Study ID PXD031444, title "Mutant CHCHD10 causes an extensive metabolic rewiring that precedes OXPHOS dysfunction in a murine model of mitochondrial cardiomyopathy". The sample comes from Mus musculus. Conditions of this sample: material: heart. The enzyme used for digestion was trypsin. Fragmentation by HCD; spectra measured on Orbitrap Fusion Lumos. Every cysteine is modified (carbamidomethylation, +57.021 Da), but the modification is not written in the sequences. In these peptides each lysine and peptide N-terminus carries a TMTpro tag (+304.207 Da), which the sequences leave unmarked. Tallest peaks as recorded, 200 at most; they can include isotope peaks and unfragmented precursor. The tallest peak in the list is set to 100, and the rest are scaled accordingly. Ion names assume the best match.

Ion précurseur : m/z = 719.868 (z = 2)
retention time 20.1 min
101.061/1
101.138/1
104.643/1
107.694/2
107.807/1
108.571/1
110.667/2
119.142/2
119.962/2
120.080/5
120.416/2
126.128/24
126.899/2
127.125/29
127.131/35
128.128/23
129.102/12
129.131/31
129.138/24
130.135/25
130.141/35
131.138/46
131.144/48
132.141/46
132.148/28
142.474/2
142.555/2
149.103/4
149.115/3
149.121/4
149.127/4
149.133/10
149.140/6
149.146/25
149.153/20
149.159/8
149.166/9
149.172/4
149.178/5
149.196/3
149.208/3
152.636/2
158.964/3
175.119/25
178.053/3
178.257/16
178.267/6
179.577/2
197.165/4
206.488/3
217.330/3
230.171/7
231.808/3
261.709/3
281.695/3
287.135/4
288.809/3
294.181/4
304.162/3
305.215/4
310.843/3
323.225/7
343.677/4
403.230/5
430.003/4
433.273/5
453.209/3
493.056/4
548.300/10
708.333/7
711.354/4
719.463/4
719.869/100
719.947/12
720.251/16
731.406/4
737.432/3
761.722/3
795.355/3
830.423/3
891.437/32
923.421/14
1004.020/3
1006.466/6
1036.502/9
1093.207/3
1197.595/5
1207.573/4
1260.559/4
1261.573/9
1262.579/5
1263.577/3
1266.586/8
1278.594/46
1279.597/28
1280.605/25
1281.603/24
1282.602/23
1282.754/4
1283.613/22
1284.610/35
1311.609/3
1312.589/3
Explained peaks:
mz,ion
175.12,y1 +R
304.16,y2 +E
403.23,y3 +V
731.41,y6 +SQL
891.44,y7 +C
1006.47,y8 +D
433.27,b1 +Q
548.30,b2 +D
708.33,b3 +C
795.36,b4 +S
923.42,b5 +Q
1036.50,b6 +L
287.14,y2-NH3
711.35,prec-NH3^2+
719.87,prec^2+
305.22,intact tag
126.13,reporter ion
127.13,reporter ion
127.13,reporter ion
128.13,reporter ion
129.13,reporter ion
129.14,reporter ion
130.14,reporter ion
130.14,reporter ion
131.14,reporter ion
131.14,reporter ion
132.14,reporter ion
132.15,reporter ion
ID: QDCSQLVER, 0.99
Mods: only the fixed ones
Formula: C52[13C]7H100N16[15N]2O21S
Monoisotopic mass: 1437.7207 Da
Intensity explained: 54%
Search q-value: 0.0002
Protein match: E3 ubiquitin-protein ligase (Hectd1, F8WIE5)
Location: 934-942
Species: Mus musculus
Neutral mass: 1437.721 Da
Order not fixed by the main ion series: none